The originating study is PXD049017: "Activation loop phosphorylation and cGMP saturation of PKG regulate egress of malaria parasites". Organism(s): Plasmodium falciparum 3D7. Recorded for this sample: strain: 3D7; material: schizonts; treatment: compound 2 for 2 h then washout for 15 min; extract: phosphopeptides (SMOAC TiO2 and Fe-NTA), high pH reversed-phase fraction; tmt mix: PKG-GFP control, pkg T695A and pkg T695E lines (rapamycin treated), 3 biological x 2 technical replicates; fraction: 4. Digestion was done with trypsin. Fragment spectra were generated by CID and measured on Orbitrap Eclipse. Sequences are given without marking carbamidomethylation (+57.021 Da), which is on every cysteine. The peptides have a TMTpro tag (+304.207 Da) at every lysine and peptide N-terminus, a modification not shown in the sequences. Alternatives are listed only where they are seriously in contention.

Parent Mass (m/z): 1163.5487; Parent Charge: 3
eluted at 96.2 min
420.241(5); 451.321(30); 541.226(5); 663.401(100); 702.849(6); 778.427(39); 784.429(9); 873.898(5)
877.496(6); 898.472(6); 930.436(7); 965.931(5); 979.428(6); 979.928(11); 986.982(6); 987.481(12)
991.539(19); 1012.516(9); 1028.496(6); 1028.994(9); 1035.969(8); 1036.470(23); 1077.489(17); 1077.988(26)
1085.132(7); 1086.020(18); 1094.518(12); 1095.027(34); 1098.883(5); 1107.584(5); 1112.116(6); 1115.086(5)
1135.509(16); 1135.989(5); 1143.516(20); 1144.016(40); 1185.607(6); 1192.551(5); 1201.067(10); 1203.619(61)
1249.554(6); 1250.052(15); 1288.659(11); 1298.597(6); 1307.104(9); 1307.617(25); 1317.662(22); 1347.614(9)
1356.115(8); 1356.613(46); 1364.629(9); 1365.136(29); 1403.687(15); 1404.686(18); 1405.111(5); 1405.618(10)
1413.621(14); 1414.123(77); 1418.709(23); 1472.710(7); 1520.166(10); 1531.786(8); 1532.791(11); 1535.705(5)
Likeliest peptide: DHNINNIYDS(ph)NCLLTNPDNVDPDK
Certainty: firm, 99%
Next best: none close
Mods: phosphorylation on S10; Molecular formula: C132[13C]14H229N36[15N]4O54PS; Calculated monoisotopic mass: 3487.6212 Da; Error: +0.9 ppm; Explained intensity: 66%; Backbone bonds with an ion: 15 of 23; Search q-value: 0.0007; Source protein: Uncharacterized protein (PF3D7_1312800, Q8IEJ4); Location: 112-135; Precursor neutral mass: 3487.624 Da
Ion assignments: 420.241 [b1], 451.321 [y1], 541.226 [internal PDNVD], 663.401 [y3], 778.427 [y4], 784.429 [b4], 873.898 [b12-H3PO4(2+)], 877.496 [y5], 898.472 [b5], 930.436 [b13-H3PO4(2+)], 979.428 [b13(2+)], 979.928 [b13(2+) iso1], 986.982 [b14-H3PO4(2+)], 987.481 [b14-H3PO4(2+) iso1], 991.539 [y6], 1012.516 [b6], 1035.969 [b14(2+)], 1077.489 [b15-H2O(2+)], 1077.988 [b15-NH3(2+)], 1094.518 [b16-H3PO4(2+)], 1107.584 [b7-H2O], 1143.516 [b16(2+)], 1144.016 [b16(2+) iso1], 1185.607 [y8-H2O], 1203.619 [y8], 1249.554 [b18(2+)], 1250.052 [b18(2+) iso1], 1288.659 [b8], 1317.662 [y9], 1356.115 [b20(2+)], 1364.629 [b21-H3PO4(2+)], 1365.136 [b21-H3PO4(2+) iso1], 1403.687 [b9], 1404.686 [b9 iso1], 1405.111 [b21-NH3(2+)], 1405.618 [b21-NH3(2+) iso1], 1413.621 [b21(2+)], 1418.709 [y10], 1472.710 [b10-H3PO4], 1531.786 [y11], 1532.791 [y11 iso1]